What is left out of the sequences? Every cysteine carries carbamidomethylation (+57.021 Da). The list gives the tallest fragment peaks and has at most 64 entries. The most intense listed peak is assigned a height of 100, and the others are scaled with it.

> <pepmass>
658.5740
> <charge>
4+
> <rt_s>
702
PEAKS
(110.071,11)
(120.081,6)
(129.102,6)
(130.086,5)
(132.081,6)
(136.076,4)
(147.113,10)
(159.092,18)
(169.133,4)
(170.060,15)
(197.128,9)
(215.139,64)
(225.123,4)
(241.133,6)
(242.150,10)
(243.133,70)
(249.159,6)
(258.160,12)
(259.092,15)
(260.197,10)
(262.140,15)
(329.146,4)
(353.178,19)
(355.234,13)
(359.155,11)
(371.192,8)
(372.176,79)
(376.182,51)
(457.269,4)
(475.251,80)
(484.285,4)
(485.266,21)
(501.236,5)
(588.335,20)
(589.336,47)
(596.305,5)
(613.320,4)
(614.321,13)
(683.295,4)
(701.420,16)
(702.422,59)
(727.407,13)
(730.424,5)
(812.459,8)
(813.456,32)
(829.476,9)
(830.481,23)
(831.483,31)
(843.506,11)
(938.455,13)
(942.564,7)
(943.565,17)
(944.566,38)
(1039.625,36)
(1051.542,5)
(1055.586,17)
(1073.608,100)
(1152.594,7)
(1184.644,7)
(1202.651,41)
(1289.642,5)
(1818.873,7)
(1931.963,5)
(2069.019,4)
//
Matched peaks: 147.113 (y1), 260.197 (y2), 938.455 (y8), 1051.542 (y9), 1152.594 (y10), 1289.642 (y11), 1818.873 (y16), 1931.963 (y17), 2069.019 (y18), 129.102 (y1-18), 130.086 (y1-17), 485.266 (y4-18), 683.295 (b5-17), 258.160 (a2), 110.071 (immonium H), 120.081 (immonium F), 136.076 (immonium Y), 159.092 (immonium W)
Proposed sequence: WVNYHLTNAGWHTISNFSQDIK
Confidence: 0.90
Close rivals: nothing close
Modified residues: none
Elemental formula: C121H171N33O34
Precursor error: +0.1 ppm
Cleavages seen: 9 of 21
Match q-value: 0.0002
Observed mass: 2630.267 Da
Stretches of unproven order: W1-Y4, T7-W11, S15-D20

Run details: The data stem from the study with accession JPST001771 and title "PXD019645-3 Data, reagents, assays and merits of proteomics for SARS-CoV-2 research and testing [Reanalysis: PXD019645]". Sample conditions: material: cells. Proteins were subjected to digestion with trypsin. Run on Orbitrap Fusion Lumos.